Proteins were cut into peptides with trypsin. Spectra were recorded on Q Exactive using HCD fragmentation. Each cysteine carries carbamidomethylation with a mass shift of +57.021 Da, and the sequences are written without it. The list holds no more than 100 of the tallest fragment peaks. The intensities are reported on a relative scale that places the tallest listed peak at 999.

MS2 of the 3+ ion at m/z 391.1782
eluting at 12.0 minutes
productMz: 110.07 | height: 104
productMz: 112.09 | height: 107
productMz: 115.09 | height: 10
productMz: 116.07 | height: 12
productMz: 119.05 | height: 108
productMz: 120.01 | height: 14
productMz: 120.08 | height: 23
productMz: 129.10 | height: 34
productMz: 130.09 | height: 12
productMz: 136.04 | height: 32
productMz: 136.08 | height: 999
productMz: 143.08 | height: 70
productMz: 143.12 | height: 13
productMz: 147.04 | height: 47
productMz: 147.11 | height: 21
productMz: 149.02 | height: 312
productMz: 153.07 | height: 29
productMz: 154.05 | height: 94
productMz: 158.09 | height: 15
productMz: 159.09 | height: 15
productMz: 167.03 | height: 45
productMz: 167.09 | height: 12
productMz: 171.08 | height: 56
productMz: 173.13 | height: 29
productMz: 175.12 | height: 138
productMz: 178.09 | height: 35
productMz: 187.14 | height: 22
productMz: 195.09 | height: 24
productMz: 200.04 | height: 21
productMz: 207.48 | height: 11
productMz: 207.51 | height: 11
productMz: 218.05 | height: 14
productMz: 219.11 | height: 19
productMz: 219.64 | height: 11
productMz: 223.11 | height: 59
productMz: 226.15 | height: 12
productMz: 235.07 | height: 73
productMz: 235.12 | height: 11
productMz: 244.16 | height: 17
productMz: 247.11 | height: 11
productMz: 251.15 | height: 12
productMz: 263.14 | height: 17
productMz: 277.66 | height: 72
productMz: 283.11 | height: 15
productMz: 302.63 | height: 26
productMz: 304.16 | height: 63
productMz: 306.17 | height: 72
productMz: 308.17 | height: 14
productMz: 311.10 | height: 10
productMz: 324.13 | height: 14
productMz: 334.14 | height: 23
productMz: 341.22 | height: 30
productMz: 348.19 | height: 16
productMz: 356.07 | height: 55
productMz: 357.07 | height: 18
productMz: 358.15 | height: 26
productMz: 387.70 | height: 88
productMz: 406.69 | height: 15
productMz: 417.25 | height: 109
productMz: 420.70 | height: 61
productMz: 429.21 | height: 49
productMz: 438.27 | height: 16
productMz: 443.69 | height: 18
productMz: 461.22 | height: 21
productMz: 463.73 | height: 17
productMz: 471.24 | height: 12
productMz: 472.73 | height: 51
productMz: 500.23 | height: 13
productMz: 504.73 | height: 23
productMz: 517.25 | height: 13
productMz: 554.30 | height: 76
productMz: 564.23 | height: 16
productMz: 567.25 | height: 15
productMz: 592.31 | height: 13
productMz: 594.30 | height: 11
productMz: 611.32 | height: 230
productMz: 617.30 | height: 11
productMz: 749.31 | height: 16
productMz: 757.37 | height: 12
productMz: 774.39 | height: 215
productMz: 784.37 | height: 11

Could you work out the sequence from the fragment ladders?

The 3+ precursor at m/z 391.1782 corresponds to a neutral mass of 1170.513 Da.

y-ion ladder, read starting at the C-terminus, from H2O plus a proton (19.018):
y1 175.12: +156.10 = R
y2 304.16: +129.04 = E
y3 417.25: +113.09 = L/I
y4 554.30: +137.05 = H
y5 611.32: +57.02 = G
y6 774.39: +163.07 = Y
Taking the last y ion from MH+ leaves 397.13 = an open gap

So far the sequence reads (397.13 Da)YGHLER, with masses in place of the unread parts. Each L may be isoleucine.

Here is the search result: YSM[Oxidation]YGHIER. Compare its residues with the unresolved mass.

- YSM[Oxidation]: calculated 397.131, observed 397.13
Total: 1170.513 Da calculated, 1170.513 Da from the precursor.

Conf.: 0.99
Peak assignments: {"y1": 175.12, "y2": 304.16, "y3": 417.25, "y4": 554.30, "y4++": 277.66, "y5": 611.32, "y5++": 306.17, "y6": 774.39, "y6++": 387.70, "y7++": 461.22, "y8++": 504.73, "y1-NH3": 158.09, "y5-NH3": 594.30, "y6-NH3": 757.37, "y7-CH4SO++": 429.21, "y8-CH4SO++": 472.73, "b3-CH4SO": 334.14, "a2": 223.11, "int(GH-CO)": 167.09, "int(GH)": 195.09, "int(SM[Oxidation])": 235.07, "int(HI)": 251.15, "int(M[Oxidation]Y-CO)": 283.11, "int(GHI)": 308.17, "int(M[Oxidation]Y)": 311.10, "int(YGH)": 358.15, "immonium H": 110.07, "immonium R-NH3": 112.09, "immonium Y": 136.08}